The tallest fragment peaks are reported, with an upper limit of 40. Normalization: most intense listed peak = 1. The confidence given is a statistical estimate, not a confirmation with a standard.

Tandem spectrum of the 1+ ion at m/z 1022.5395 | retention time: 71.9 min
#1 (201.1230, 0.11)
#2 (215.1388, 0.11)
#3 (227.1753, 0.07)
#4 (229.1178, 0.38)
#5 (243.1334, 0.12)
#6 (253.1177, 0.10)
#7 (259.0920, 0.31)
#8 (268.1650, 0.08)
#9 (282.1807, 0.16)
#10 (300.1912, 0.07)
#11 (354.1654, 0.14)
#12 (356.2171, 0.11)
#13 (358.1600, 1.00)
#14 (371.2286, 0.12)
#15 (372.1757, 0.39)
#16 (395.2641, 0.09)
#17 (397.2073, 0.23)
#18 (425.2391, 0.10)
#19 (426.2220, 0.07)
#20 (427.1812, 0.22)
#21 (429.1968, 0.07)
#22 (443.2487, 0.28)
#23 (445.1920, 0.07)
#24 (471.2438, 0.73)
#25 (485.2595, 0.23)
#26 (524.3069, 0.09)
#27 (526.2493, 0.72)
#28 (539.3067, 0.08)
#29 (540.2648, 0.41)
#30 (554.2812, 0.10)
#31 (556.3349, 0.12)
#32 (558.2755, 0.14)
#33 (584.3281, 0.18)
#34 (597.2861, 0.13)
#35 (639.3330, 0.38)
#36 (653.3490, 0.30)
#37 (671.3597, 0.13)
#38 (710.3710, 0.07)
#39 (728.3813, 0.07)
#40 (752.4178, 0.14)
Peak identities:
y2 253.12
b2 229.12
b3 358.16
b4 471.24
b5 584.33
b6 671.36
b6-H2O 653.35
b7-H2O 752.42
a2 201.12
a4 443.25
a5 556.33
internal-LSV-H2O 282.18
internal-LSV 300.19
internal-EEI-H2O 354.17
internal-EIL 356.22
internal-LSVA 371.23
internal-EEI 372.18
internal-EEIL 485.26
Top candidate: VEEILSVAY, secure, 99%
Modifications: none | Molecular formula: C47H75N9O16 | Precursor error: -0.9 ppm | Share of listed intensity explained: 56% | Bonds covered: 6 of 8 | Order taken from the database: V1-E2, A8-Y9

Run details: The specimen is from Homo sapiens. Recorded for this sample: strain: LP-1; material: cell line MHC class I immunopeptides; extract: 50% acetonitrile C18 elution. The workflow contained no protease digestion step. Fragment spectra were generated by HCD and measured on Q Exactive.